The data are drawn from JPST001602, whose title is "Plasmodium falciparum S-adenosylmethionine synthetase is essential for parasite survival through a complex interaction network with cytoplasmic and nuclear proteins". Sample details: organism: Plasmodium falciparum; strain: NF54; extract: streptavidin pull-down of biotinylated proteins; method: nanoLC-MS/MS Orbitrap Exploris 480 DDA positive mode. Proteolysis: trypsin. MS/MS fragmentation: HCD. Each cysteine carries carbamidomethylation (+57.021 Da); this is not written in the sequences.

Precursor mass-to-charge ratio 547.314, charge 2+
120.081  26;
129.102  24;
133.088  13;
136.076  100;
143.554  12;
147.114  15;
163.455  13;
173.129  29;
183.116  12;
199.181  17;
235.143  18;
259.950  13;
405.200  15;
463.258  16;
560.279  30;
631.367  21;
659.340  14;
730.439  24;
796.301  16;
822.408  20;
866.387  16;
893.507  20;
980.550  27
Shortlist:
* ISYVLLEEK: 99%
Monoisotopic mass: 1092.6067 Da; Intensity explained: 54%; Measured neutral mass: 1092.613 Da; Order taken from the database: I1-S2
Identified fragments: 129.10 = y1-H2O; 136.08 = imm. Y; 147.11 = y1; 173.13 = a2; 183.12 = b2-H2O; 405.20 = y3; 463.26 = b4; 631.37 = y5; 730.44 = y6; 893.51 = y7